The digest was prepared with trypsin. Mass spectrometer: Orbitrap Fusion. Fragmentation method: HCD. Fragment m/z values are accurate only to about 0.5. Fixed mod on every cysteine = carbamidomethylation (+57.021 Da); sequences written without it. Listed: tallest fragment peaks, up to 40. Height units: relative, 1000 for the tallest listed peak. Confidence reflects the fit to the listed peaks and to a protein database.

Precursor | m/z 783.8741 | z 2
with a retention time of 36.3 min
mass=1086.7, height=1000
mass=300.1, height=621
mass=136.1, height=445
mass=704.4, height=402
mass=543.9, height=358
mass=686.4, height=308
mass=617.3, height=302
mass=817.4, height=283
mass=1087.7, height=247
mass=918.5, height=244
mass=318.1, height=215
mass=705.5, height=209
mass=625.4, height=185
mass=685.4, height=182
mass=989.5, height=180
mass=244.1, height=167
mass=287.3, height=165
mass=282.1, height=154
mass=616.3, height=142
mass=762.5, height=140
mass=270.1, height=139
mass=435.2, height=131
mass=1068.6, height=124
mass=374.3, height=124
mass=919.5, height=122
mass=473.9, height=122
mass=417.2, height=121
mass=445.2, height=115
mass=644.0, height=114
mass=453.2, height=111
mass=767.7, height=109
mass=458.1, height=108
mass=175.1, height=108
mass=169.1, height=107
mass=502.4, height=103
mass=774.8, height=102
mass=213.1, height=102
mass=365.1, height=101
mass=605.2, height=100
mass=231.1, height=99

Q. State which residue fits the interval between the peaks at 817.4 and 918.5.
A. The distance between the peaks is 101.1, which fits the residue mass of threonine (T), 101.0.

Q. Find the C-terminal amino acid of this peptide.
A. Arginine, i.e. R.

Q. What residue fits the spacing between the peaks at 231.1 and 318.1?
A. They sit 87.0 apart, and that matches serine (S) (residue mass 87.0).

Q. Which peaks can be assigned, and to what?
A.
175.1: y1+ +R
374.3: y3+ +AQ
617.3: y6+ +GGE
704.4: y7+ +S
817.4: y8+ +L
918.5: y9+ +T
1086.7: y11+ +PA
543.9: y11++
625.4: y12++ +Y
231.1: b2+ +ET
318.1: b3+ +S
1068.6: y11-H2O+
616.3: y12-H2O++
213.1: b2-H2O+
300.1: b3-H2O+
453.2: a4+
989.5: y10+ or b10-H2O+
774.8: prec-H2O++
136.1: immonium Y
705.5: y7+ isotope
919.5: y9+ isotope
1087.7: y11+ isotope

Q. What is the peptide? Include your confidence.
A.
1) ETSYPATLSGGEAQR (near certain)

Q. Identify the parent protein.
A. ABC transporter ATP-binding protein (KEC54_03130, A0AAX3WGY2), residues 135 to 149; the same sequence is also encoded elsewhere (other genes: 2).

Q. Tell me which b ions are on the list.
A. b2 and b3.

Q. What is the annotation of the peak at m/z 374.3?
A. That peak, m/z 374.3, is y3+: the last 3 residues (AQR), charge 1+.